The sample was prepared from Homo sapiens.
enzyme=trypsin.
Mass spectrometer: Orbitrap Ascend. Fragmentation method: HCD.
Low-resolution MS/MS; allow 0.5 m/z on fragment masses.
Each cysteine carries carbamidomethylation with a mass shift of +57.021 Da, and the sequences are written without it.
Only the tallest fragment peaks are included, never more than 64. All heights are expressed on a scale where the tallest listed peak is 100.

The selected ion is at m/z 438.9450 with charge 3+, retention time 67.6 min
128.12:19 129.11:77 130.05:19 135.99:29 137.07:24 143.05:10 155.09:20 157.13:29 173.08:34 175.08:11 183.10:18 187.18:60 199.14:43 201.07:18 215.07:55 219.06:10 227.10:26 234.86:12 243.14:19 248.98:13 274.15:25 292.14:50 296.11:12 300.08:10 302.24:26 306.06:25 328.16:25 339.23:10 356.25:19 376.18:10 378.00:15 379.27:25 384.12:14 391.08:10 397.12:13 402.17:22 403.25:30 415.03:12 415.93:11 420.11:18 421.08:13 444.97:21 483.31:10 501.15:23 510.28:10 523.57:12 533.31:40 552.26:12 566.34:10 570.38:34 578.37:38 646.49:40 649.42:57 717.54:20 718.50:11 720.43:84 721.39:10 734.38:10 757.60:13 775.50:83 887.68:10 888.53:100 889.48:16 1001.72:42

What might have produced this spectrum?
VTLILELLQHK[Label:13C(6)15N(2)] (prob. 99%)

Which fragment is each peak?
{"y1+": 155.09, "a2+": 173.08, "b2-H2O+": 183.10, "b2+": 201.07, "y2-H2O+": 274.15, "y2+": 292.14, "y3-NH3+": 403.25, "y3+": 420.11, "y7++": 444.97, "y4+": 533.31, "y5+": 646.49, "y6+": 775.50, "y7+": 888.53, "y7+ iso1": 889.48, "y8+": 1001.72}

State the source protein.
HEAT repeat-containing protein 1 (HEATR1, Q9H583), residues 1207 to 1217.

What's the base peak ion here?
The peak at m/z 888.53 is assigned to y7+, which represents the last 7 residues (LELLQHK), charge 1+.

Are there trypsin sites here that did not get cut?
No.

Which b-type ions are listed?
b2.